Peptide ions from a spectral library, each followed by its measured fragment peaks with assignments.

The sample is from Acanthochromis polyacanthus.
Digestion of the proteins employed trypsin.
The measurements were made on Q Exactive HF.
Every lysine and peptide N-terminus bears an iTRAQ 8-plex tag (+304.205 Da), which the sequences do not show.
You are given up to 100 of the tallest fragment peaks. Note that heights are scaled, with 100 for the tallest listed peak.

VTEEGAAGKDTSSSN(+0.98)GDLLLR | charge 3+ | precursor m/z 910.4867
> peak_mz:102.055, intensity:3, annotation:immonium E
> peak_mz:126.055, intensity:2
> peak_mz:136.075, intensity:2
> peak_mz:138.054, intensity:10
> peak_mz:139.086, intensity:15
> peak_mz:141.092, intensity:4
> peak_mz:141.102, intensity:21
> peak_mz:143.100, intensity:39
> peak_mz:145.109, intensity:30
> peak_mz:147.107, intensity:29
> peak_mz:149.116, intensity:18
> peak_mz:157.096, intensity:7
> peak_mz:158.092, intensity:3, annotation:y1-NH3
> peak_mz:159.103, intensity:3
> peak_mz:160.087, intensity:7
> peak_mz:161.110, intensity:19
> peak_mz:162.094, intensity:4
> peak_mz:163.098, intensity:7
> peak_mz:163.111, intensity:2
> peak_mz:165.117, intensity:10
> peak_mz:166.101, intensity:7
> peak_mz:168.065, intensity:2
> peak_mz:169.096, intensity:2
> peak_mz:175.118, intensity:47, annotation:y1
> peak_mz:184.095, intensity:3
> peak_mz:187.089, intensity:2
> peak_mz:188.109, intensity:7
> peak_mz:201.183, intensity:100
> peak_mz:203.183, intensity:8
> peak_mz:204.086, intensity:3
> peak_mz:205.190, intensity:25
> peak_mz:217.081, intensity:2, annotation:internal DT
> peak_mz:219.193, intensity:68
> peak_mz:221.194, intensity:3
> peak_mz:223.200, intensity:16
> peak_mz:271.175, intensity:7, annotation:y2-NH3
> peak_mz:288.202, intensity:9, annotation:y2
> peak_mz:298.099, intensity:2
> peak_mz:304.294, intensity:5
> peak_mz:305.210, intensity:29, annotation:tag ion
> peak_mz:355.162, intensity:3
> peak_mz:376.285, intensity:12, annotation:a1
> peak_mz:384.257, intensity:2, annotation:y3-NH3
> peak_mz:401.282, intensity:5, annotation:y3
> peak_mz:403.276, intensity:3
> peak_mz:404.278, intensity:75, annotation:b1
> peak_mz:451.314, intensity:8
> peak_mz:487.316, intensity:7, annotation:b2-H2O
> peak_mz:505.322, intensity:8, annotation:b2
> peak_mz:514.369, intensity:52, annotation:y4
> peak_mz:521.282, intensity:2
> peak_mz:535.311, intensity:2
> peak_mz:562.439, intensity:2
> peak_mz:626.320, intensity:3
> peak_mz:634.374, intensity:13, annotation:b3
> peak_mz:635.365, intensity:2
> peak_mz:686.284, intensity:3
> peak_mz:686.417, intensity:79, annotation:y6
> peak_mz:755.434, intensity:3
> peak_mz:763.411, intensity:11, annotation:b4
> peak_mz:783.429, intensity:3, annotation:y7-H2O
> peak_mz:801.443, intensity:12, annotation:y7
> peak_mz:820.429, intensity:7, annotation:b5
> peak_mz:863.472, intensity:2, annotation:a6
> peak_mz:888.471, intensity:10, annotation:y8
> peak_mz:891.474, intensity:14, annotation:b6
> peak_mz:892.462, intensity:3
> peak_mz:962.513, intensity:11, annotation:b7
> peak_mz:975.506, intensity:11, annotation:y9
> peak_mz:1019.523, intensity:6, annotation:b8
> peak_mz:1036.557, intensity:3
> peak_mz:1048.539, intensity:3, annotation:y18 2+
> peak_mz:1062.536, intensity:10, annotation:y10
> peak_mz:1163.587, intensity:27, annotation:y11
> peak_mz:1213.107, intensity:6, annotation:b19-NH3 2+
> peak_mz:1213.623, intensity:11
> peak_mz:1256.606, intensity:2
> peak_mz:1262.620, intensity:3
> peak_mz:1264.640, intensity:2
> peak_mz:1278.607, intensity:10, annotation:y12
> peak_mz:1640.762, intensity:2
> peak_mz:1739.786, intensity:3
Conf.: 99%

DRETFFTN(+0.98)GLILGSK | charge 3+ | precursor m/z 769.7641
> peak_mz:101.071, intensity:5
> peak_mz:101.087, intensity:2
> peak_mz:102.055, intensity:5, annotation:immonium E
> peak_mz:110.072, intensity:14
> peak_mz:129.102, intensity:4
> peak_mz:136.076, intensity:8
> peak_mz:139.087, intensity:18
> peak_mz:141.091, intensity:9
> peak_mz:141.104, intensity:16
> peak_mz:143.100, intensity:30
> peak_mz:145.061, intensity:3
> peak_mz:145.100, intensity:4
> peak_mz:145.110, intensity:25
> peak_mz:147.108, intensity:25
> peak_mz:149.117, intensity:15
> peak_mz:157.097, intensity:12
> peak_mz:158.104, intensity:4
> peak_mz:159.091, intensity:5
> peak_mz:159.104, intensity:8
> peak_mz:160.088, intensity:9
> peak_mz:161.111, intensity:22
> peak_mz:162.095, intensity:8
> peak_mz:162.112, intensity:4
> peak_mz:163.111, intensity:5
> peak_mz:165.118, intensity:10
> peak_mz:166.101, intensity:7
> peak_mz:171.113, intensity:5
> peak_mz:175.119, intensity:20
> peak_mz:187.090, intensity:3
> peak_mz:199.180, intensity:11
> peak_mz:201.183, intensity:100
> peak_mz:203.184, intensity:20
> peak_mz:205.190, intensity:36
> peak_mz:212.103, intensity:2
> peak_mz:218.104, intensity:2
> peak_mz:219.194, intensity:73
> peak_mz:221.194, intensity:15
> peak_mz:223.201, intensity:25
> peak_mz:227.176, intensity:8
> peak_mz:258.144, intensity:2, annotation:internal LGS
> peak_mz:284.197, intensity:2, annotation:internal GLI
> peak_mz:286.139, intensity:8, annotation:internal N(+0.98)GL
> peak_mz:291.166, intensity:2
> peak_mz:305.209, intensity:24, annotation:tag ion
> peak_mz:319.190, intensity:6
> peak_mz:322.238, intensity:11
> peak_mz:323.220, intensity:10
> peak_mz:359.178, intensity:6
> peak_mz:368.224, intensity:4
> peak_mz:376.247, intensity:12
> peak_mz:377.187, intensity:4
> peak_mz:388.284, intensity:5
> peak_mz:418.294, intensity:10
> peak_mz:420.236, intensity:12, annotation:b1
> peak_mz:434.256, intensity:3
> peak_mz:450.313, intensity:2
> peak_mz:451.316, intensity:37, annotation:y1
> peak_mz:463.257, intensity:2
> peak_mz:477.252, intensity:3, annotation:b5 2+
> peak_mz:490.267, intensity:2
> peak_mz:536.788, intensity:4
> peak_mz:538.346, intensity:19, annotation:y2
> peak_mz:548.369, intensity:2
> peak_mz:550.788, intensity:7, annotation:b6 2+
> peak_mz:562.292, intensity:3
> peak_mz:577.362, intensity:2, annotation:y3-H2O
> peak_mz:594.365, intensity:5
> peak_mz:595.369, intensity:76, annotation:y3
> peak_mz:601.813, intensity:4
> peak_mz:635.319, intensity:2
> peak_mz:658.824, intensity:23, annotation:b8 2+
> peak_mz:678.324, intensity:2, annotation:b9-H2O 2+
> peak_mz:687.333, intensity:15, annotation:b9 2+
> peak_mz:708.454, intensity:48, annotation:y4
> peak_mz:720.875, intensity:2
> peak_mz:729.886, intensity:6
> peak_mz:743.878, intensity:17, annotation:b10 2+
> peak_mz:800.421, intensity:9, annotation:b11 2+
> peak_mz:806.426, intensity:2, annotation:b4
> peak_mz:821.542, intensity:11, annotation:y5
> peak_mz:953.504, intensity:7, annotation:b5
> peak_mz:954.496, intensity:2
> peak_mz:991.648, intensity:13, annotation:y7
> peak_mz:1003.023, intensity:2
> peak_mz:1072.578, intensity:2, annotation:a6
> peak_mz:1083.551, intensity:2, annotation:b6-NH3
> peak_mz:1100.564, intensity:9, annotation:b6
> peak_mz:1106.672, intensity:2, annotation:y8
> peak_mz:1131.569, intensity:2
> peak_mz:1173.601, intensity:2
> peak_mz:1183.586, intensity:5, annotation:b7-H2O
> peak_mz:1184.608, intensity:2
> peak_mz:1201.606, intensity:3, annotation:b7
> peak_mz:1316.640, intensity:9, annotation:b8
> peak_mz:1373.663, intensity:10, annotation:b9
> peak_mz:1458.737, intensity:5
> peak_mz:1459.752, intensity:5
> peak_mz:1486.753, intensity:6, annotation:b10
> peak_mz:1571.820, intensity:2
> peak_mz:1599.824, intensity:3, annotation:b11
Conf.: 99%

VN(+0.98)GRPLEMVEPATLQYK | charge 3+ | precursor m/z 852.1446
> peak_mz:101.071, intensity:8, annotation:immonium Q
> peak_mz:102.055, intensity:3, annotation:immonium E
> peak_mz:104.053, intensity:3, annotation:immonium M
> peak_mz:110.072, intensity:9
> peak_mz:129.102, intensity:5
> peak_mz:136.076, intensity:12, annotation:immonium Y
> peak_mz:139.087, intensity:25
> peak_mz:141.093, intensity:5
> peak_mz:141.103, intensity:23
> peak_mz:143.100, intensity:31
> peak_mz:145.099, intensity:5
> peak_mz:145.110, intensity:34
> peak_mz:147.108, intensity:24
> peak_mz:149.117, intensity:24
> peak_mz:157.097, intensity:8
> peak_mz:159.104, intensity:3
> peak_mz:160.088, intensity:3
> peak_mz:161.111, intensity:20
> peak_mz:165.117, intensity:8
> peak_mz:166.101, intensity:3
> peak_mz:169.098, intensity:14
> peak_mz:175.118, intensity:6
> peak_mz:187.144, intensity:9
> peak_mz:188.110, intensity:8
> peak_mz:188.152, intensity:4
> peak_mz:201.183, intensity:100
> peak_mz:203.184, intensity:13
> peak_mz:205.190, intensity:38
> peak_mz:212.776, intensity:3
> peak_mz:215.139, intensity:5
> peak_mz:219.194, intensity:73
> peak_mz:221.195, intensity:9
> peak_mz:223.201, intensity:25
> peak_mz:226.118, intensity:3
> peak_mz:229.119, intensity:2
> peak_mz:233.131, intensity:3
> peak_mz:242.150, intensity:9
> peak_mz:252.135, intensity:15, annotation:internal PAT-H2O
> peak_mz:257.093, intensity:2
> peak_mz:270.145, intensity:16, annotation:internal PAT
> peak_mz:304.289, intensity:3
> peak_mz:305.210, intensity:30, annotation:tag ion
> peak_mz:310.176, intensity:2
> peak_mz:323.219, intensity:3
> peak_mz:340.185, intensity:3, annotation:internal PLE
> peak_mz:343.198, intensity:3, annotation:internal TLQ
> peak_mz:355.234, intensity:3
> peak_mz:363.166, intensity:6
> peak_mz:365.215, intensity:2
> peak_mz:366.717, intensity:3, annotation:b4 2+
> peak_mz:376.287, intensity:9, annotation:a1
> peak_mz:381.178, intensity:6
> peak_mz:383.227, intensity:7, annotation:internal PATL
> peak_mz:404.279, intensity:64, annotation:b1
> peak_mz:420.225, intensity:2
> peak_mz:421.208, intensity:3
> peak_mz:422.294, intensity:5
> peak_mz:451.315, intensity:67, annotation:y1
> peak_mz:511.286, intensity:6, annotation:internal PATLQ
> peak_mz:518.305, intensity:3
> peak_mz:519.306, intensity:72, annotation:b2
> peak_mz:536.304, intensity:3, annotation:b7 2+
> peak_mz:601.826, intensity:6, annotation:b8 2+
> peak_mz:614.379, intensity:47, annotation:y2
> peak_mz:652.369, intensity:3
> peak_mz:715.394, intensity:3, annotation:b4-NH3
> peak_mz:715.887, intensity:19, annotation:b10 2+
> peak_mz:724.419, intensity:6
> peak_mz:725.413, intensity:18, annotation:y3-NH3
> peak_mz:732.424, intensity:3, annotation:b4
> peak_mz:742.436, intensity:20, annotation:y3
> peak_mz:764.416, intensity:2, annotation:b11 2+
> peak_mz:799.931, intensity:6, annotation:b12 2+
> peak_mz:820.463, intensity:7
> peak_mz:841.438, intensity:6, annotation:b13-H2O 2+
> peak_mz:855.523, intensity:17, annotation:y4
> peak_mz:884.461, intensity:3
> peak_mz:898.462, intensity:3
> peak_mz:912.462, intensity:11
> peak_mz:956.576, intensity:11, annotation:y5
> peak_mz:957.567, intensity:3
> peak_mz:971.020, intensity:2, annotation:b15 2+
> peak_mz:1018.548, intensity:5, annotation:y15 2+
> peak_mz:1027.495, intensity:7
> peak_mz:1028.480, intensity:3
> peak_mz:1054.569, intensity:2, annotation:b7-NH3
> peak_mz:1080.546, intensity:3
> peak_mz:1117.087, intensity:2
> peak_mz:1124.658, intensity:25, annotation:y7
> peak_mz:1126.097, intensity:9
> peak_mz:1127.559, intensity:5
> peak_mz:1185.623, intensity:2, annotation:b8-NH3
> peak_mz:1202.633, intensity:3, annotation:b8
> peak_mz:1253.695, intensity:3, annotation:y8
> peak_mz:1273.710, intensity:5, annotation:a9
> peak_mz:1301.702, intensity:7, annotation:b9
> peak_mz:1402.752, intensity:7, annotation:a10
> peak_mz:1413.728, intensity:2, annotation:b10-NH3
> peak_mz:1430.756, intensity:19, annotation:b10
> peak_mz:1432.744, intensity:6
Conf.: 99%